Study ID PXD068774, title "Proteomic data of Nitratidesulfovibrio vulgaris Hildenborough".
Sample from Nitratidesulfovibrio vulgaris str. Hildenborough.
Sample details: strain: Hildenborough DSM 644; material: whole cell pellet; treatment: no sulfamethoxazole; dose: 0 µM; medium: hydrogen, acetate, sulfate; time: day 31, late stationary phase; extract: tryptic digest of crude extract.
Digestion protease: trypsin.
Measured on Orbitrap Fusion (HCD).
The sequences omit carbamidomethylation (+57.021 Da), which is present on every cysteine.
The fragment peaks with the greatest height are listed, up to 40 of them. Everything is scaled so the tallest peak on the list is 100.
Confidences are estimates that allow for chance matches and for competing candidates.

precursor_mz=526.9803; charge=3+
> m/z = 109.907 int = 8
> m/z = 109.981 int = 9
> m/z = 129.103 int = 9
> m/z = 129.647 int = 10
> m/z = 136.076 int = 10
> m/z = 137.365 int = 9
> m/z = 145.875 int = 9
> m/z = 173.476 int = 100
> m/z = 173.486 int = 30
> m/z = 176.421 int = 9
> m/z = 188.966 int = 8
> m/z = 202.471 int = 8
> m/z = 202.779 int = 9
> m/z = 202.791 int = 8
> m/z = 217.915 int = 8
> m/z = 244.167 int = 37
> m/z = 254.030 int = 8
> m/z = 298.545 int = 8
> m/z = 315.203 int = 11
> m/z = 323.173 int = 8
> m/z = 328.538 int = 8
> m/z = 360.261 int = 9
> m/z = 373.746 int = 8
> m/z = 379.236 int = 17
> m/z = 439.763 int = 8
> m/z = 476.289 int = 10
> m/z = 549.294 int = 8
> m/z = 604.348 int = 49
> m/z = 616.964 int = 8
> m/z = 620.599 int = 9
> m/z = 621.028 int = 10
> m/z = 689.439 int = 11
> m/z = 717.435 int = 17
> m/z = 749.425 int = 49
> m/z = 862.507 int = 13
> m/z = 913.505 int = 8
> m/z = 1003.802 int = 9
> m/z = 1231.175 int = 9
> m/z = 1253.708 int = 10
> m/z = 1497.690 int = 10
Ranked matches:
- PALPPQLISYALAPK: 99%
Mods: none
Calculated monoisotopic mass: 1577.9181 Da
Precursor error: +0.6 ppm
Bond coverage: 7 of 14
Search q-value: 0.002
Organism: Nitratidesulfovibrio vulgaris
Observed mass: 1577.919 Da
Order taken from the database: P1-P4, S9-L12, P14-K15
Peak labels:
* 749.425 = y7
* 604.348 = b6
* 244.167 = y2
* 379.236 = b4
* 717.435 = b7
* 862.507 = y8
* 689.439 = a7
* 315.203 = y3
* 476.289 = b5
* 136.076 = imm(Y)
* 129.103 = y1-H2O
* 323.173 = int(PPQ)